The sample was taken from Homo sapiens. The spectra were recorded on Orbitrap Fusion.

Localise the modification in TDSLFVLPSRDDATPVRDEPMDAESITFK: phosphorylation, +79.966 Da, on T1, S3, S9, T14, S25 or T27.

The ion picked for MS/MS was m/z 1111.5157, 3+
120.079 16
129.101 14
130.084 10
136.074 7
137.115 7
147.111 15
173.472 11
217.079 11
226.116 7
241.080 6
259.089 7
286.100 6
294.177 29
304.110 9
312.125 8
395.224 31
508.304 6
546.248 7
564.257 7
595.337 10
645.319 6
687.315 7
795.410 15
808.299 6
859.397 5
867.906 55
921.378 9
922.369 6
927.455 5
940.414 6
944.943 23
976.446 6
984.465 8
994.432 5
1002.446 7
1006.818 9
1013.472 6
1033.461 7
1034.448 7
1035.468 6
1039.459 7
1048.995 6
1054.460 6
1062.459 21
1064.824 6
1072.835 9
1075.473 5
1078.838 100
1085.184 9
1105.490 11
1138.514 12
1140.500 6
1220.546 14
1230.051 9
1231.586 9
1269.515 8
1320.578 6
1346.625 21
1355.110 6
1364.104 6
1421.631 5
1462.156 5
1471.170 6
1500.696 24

The site is T14, that is, TDSLFVLPSRDDAT(+79.97)PVRDEPMDAESITFK. Modification at T14 explains b11 at 1231.586 and b12 at 1346.625; modification at S9 does not. A modification at T14 accounts for b3 at 304.110, b11 at 1231.586 and b12 at 1346.625, whereas one at S3 does not. Judged by y7 at 795.410, y15++ at 867.906 and y10 at 1138.514, the fit is to T14 and not to S25.

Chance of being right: 99%
Fragment matches:
1078.838 precursor-H3PO4+++
867.906 y15++
395.224 y3
294.177 y2
1500.696 b14-H3PO4
944.943 y17-H3PO4++
1346.625 b12
120.079 imm. F
795.410 y7
147.111 y1
129.101 y1-H2O
1220.546 b22-H3PO4++
1138.514 y10
217.079 b2
1105.490 precursor-H2O+++
595.337 y5
130.084 y1-NH3
304.110 b3
1230.051 y22-H3PO4++
1231.586 b11
1269.515 b22++
984.465 b18-H3PO4++
1033.461 b18++
546.248 b5-H2O
564.257 b5
1002.446 y18-H3PO4++
1320.578 b24-H3PO4++
286.100 b3-H2O
1364.104 b25-H3PO4++
1048.995 b19-H3PO4++
508.304 y4
645.319 b6-H2O
1471.170 b27-H3PO4++
859.397 y15-NH3++